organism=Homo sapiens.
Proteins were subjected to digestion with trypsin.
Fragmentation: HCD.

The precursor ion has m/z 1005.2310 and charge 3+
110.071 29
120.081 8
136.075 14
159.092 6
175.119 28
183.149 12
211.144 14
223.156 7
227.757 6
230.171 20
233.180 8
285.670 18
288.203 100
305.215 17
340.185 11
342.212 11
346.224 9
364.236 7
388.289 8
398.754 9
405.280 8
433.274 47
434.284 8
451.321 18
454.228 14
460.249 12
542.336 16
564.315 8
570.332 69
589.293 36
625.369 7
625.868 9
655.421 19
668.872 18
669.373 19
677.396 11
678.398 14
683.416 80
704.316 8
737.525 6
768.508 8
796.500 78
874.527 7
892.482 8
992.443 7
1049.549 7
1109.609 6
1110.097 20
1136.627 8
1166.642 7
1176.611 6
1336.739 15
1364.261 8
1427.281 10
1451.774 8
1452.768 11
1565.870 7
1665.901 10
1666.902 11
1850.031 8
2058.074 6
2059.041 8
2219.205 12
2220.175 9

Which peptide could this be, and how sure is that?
{"(+304.21)-QHIIPLENVTIDSIK(+304.21)DEGDLR": "very high, 99%"}

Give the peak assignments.
imm(H) at 110.071, y(1)+ at 175.119, internal IP-CO at 183.149, internal IP at 211.144, b(2)++ at 285.670, y(2)+ at 288.203, cleaved tag at 305.215, internal PLE at 340.185, b(3)++ at 342.212, internal HII at 364.236, b(4)++ at 398.754, a(1)+ at 405.280, b(1)+ at 433.274, internal PLEN at 454.228, y(4)+ at 460.249, a(2)+ at 542.336, b(2)+ at 570.332, y(5)+ at 589.293, b(8)++ at 625.369, b(8)++ 13C at 625.868, a(3)+ at 655.421, y(9)++ at 668.872, y(9)++ 13C at 669.373, b(3)+ at 683.416, y(6)+ at 704.316, a(4)+ at 768.508, b(4)+ at 796.500, y(17)++ at 1109.609, y(7)+ at 1136.627, y(9)+ at 1336.739, y(10)+ at 1451.774, y(10)+ 13C at 1452.768, y(12)+ at 1665.901, y(12)+ 13C at 1666.902

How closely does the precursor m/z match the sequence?
The theoretical value, m/z 1005.2320, yields a relative error of -1.0 ppm.

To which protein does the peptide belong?
Pleckstrin homology domain-containing family F member 2 (PLEKHF2, Q9H8W4), residues 77 to 97.

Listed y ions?
y1, y2, y4, y5, y6, y7, y9, y10, y12 and y17.

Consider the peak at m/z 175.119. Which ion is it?
The peak at m/z 175.119 comes from y(1)+, that is, the last residue (R), charge 1+.